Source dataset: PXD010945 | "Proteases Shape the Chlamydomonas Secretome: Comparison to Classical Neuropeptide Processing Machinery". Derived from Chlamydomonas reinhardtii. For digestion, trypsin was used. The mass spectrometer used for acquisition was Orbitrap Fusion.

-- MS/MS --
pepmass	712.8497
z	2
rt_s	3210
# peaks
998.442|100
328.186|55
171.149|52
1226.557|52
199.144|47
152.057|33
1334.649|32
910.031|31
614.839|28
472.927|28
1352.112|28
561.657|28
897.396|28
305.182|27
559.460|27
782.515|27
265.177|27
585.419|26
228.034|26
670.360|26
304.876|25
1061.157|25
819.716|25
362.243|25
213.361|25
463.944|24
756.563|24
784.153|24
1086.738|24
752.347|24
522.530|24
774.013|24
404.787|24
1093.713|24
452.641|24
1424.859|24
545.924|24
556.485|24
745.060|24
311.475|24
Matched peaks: 171.149 a2 | 199.144 b2 | 305.182 y3 | 328.186 b3 | 897.396 y8 | 998.442 y9 | 1226.557 y11
Top hit: VVEVTSDQDFSAK (fairly high, 90%)
Mods: none
Calculated monoisotopic mass: 1423.6831 Da
Error: +1.2 ppm
Matched intensity: 30%
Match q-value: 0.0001
Source protein: Thioredoxin o (TRXo, Q84XS0)
Organism: Chlamydomonas reinhardtii
Neutral mass: 1423.685 Da